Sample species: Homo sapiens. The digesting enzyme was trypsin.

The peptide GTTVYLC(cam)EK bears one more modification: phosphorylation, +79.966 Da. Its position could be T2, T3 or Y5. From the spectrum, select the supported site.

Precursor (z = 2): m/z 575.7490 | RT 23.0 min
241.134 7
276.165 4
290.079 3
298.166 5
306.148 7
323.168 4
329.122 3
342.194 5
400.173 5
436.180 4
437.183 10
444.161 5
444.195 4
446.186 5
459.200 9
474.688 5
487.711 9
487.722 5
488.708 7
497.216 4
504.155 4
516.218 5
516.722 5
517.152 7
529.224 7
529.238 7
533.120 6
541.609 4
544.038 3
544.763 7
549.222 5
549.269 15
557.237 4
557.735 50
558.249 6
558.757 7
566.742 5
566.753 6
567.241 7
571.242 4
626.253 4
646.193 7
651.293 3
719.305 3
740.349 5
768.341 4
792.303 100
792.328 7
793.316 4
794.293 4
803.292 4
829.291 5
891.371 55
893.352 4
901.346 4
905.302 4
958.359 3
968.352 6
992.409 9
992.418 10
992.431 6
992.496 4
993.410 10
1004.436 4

For y(6)^2 at 446.186, y(5) at 792.303 and y(6) at 891.371, Y5 gives a match and placement on T3 gives none. Judged by y(5) at 792.303, y(6) at 891.371 and y(7) at 992.418, the fit is to Y5 and not to T2. Assigned site Y5: GTTVY(ph)LC(cam)EK.

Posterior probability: 99%
Identified fragments: 436.180: y(3), 549.269: y(4), 792.303: y(5), 891.371: y(6), 446.186: y(6)^2, 992.418: y(7), 437.183: y(6)-H2O^2, 487.711: y(7)-H2O^2, 566.742: precursor-H2O^2, 567.241: precursor-NH3^2, 290.079: internal C(cam)E, 517.152: internal Y(ph)LC(cam), 557.237: internal TVY(ph)L, 646.193: internal Y(ph)LC(cam)E